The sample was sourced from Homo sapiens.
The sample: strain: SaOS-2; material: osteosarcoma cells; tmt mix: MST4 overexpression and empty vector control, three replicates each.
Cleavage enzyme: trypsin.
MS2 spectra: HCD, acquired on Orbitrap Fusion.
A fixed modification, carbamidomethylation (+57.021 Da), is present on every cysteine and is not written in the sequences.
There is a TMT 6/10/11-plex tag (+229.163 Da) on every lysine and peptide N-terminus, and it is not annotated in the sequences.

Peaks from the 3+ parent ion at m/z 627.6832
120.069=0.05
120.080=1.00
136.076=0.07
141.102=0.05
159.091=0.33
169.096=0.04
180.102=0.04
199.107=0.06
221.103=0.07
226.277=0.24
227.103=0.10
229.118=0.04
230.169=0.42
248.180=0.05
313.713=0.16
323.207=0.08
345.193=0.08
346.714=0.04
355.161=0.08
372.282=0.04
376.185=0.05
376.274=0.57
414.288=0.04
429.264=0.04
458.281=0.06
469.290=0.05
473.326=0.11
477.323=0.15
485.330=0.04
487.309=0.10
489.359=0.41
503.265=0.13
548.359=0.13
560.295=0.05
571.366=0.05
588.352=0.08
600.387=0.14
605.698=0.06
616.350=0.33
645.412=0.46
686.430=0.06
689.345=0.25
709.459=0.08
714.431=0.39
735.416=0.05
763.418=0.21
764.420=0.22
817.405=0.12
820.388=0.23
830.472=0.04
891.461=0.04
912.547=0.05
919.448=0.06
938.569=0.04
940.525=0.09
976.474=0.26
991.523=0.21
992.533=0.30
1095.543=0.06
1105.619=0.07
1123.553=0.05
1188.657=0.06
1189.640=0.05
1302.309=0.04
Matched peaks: 376.274 y1 +K; 477.323 y2 +T; 548.359 y3 +A; 645.412 y4 +P; 323.207 y4^2; 429.264 b2 +QA; 689.345 b4 +ME; 820.388 b5 +M; 919.448 b6 +V; 976.474 b7 +G; 1123.553 b8 +F; 891.461 a6; 1095.543 a8; 120.080 imm. F; 230.169 cleaved tag
Best match: QAMEMVGFLPATK
Confidence: near certain, 99%
Other contenders: nothing close
Modified residues: only the fixed ones
Theoretical neutral mass: 1880.0306 Da
Cleavages seen: 10 of 12
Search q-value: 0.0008
Protein match: Unconventional myosin-IXb (MYO9B, Q13459)
Organism: Homo sapiens